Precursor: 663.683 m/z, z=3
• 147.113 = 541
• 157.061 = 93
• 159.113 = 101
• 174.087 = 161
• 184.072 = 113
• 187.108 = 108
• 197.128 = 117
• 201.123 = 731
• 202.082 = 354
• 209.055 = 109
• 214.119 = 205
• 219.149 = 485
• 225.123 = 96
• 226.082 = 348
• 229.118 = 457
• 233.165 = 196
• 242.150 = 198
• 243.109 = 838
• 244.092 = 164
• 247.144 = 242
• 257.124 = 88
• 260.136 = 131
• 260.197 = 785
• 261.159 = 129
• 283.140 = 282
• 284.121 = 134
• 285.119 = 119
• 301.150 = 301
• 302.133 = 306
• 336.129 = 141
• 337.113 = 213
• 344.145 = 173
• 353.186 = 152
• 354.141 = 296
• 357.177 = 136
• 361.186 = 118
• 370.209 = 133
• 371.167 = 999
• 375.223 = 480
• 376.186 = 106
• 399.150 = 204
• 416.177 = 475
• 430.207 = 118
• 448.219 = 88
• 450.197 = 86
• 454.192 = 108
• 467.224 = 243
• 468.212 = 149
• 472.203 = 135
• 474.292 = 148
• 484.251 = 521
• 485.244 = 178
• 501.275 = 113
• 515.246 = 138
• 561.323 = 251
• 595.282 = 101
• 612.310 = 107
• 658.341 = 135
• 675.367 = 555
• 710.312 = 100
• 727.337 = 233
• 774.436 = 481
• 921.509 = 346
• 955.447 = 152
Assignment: NQQLQDLDIFVNSVDIK [more likely than not] or NQQLQDLDLFVNSVDLK [less likely]
Mass alone cannot separate the I and L versions.
Measured neutral mass: 1988.027 Da
Fragment ions, assuming the first: y1 147.113, internal-SV-CO 159.113, internal-NS-CO 174.087, internal-NS-H2O 184.072, internal-SV 187.108, internal-DL-CO 201.123, internal-NS 202.082, internal-VN 214.119, internal-FV-CO 219.149, b2-NH3 226.082, internal-DL 229.118, internal-IF-CO 233.165, internal-QL 242.150, b2 243.109, internal-QD 244.092, internal-FV 247.144, internal-QQ 257.124, y2 260.197, internal-IF 261.159, internal-VNS-H2O 283.140, internal-VNS 301.150, internal-SVD 302.133, internal-DLD 344.145, b3-NH3 354.141, internal-LQD 357.177, internal-FVN 361.186, internal-QQL 370.209, b3 371.167, y3 375.223, internal-DIF 376.186, internal-NSVD 416.177, internal-FVNS 448.219, b4-NH3 467.224, internal-QDLD 472.203, y4 474.292, b4 484.251, y5 561.323, b5-NH3 595.282, b5 612.310, y6-NH3 658.341, y6 675.367, b6-NH3 710.312, b6 727.337, y7 774.436, y8 921.509, b8 955.447

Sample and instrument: Cleavage enzyme: trypsin. MS2 fragmentation method: HCD.